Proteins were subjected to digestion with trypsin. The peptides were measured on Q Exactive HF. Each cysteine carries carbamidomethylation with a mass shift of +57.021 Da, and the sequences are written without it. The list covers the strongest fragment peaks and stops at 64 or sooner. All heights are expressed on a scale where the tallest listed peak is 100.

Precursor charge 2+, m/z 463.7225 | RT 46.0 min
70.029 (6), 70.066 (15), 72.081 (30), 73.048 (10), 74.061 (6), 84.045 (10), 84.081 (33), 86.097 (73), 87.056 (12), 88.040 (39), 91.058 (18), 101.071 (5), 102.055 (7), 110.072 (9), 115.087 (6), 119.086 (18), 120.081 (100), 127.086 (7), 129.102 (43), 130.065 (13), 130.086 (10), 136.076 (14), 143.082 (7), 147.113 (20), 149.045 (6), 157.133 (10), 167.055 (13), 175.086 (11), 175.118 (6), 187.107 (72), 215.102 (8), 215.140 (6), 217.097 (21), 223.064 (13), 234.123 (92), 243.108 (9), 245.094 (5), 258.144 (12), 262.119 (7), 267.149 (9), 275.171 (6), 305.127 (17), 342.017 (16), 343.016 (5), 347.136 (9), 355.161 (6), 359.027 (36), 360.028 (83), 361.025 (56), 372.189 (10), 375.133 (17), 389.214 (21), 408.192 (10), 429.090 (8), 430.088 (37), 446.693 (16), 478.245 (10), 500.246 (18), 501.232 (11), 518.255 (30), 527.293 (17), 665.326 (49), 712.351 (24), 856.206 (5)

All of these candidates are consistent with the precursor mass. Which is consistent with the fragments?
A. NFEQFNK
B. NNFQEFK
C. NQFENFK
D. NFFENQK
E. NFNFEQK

The answer is D. Number of matched b and y ions: 3 for A, 1 for B, 2 for C, 6 for D and 4 for E.

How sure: 0.99
Peak assignments:
m/z 84.05: imm E-H2O
m/z 84.08: imm K-NH3
m/z 87.06: a1
m/z 101.07: imm Q
m/z 102.06: imm E
m/z 120.08: imm F
m/z 129.10: y1-H2O
m/z 130.09: y1-NH3
m/z 147.11: y1
m/z 234.12: a2
m/z 245.09: b2-NH3
m/z 258.14: y2-NH3
m/z 262.12: b2
m/z 275.17: y2
m/z 372.19: y3-NH3
m/z 389.21: y3
m/z 500.25: y4-H2O
m/z 501.23: y4-NH3
m/z 518.26: y4
m/z 665.33: y5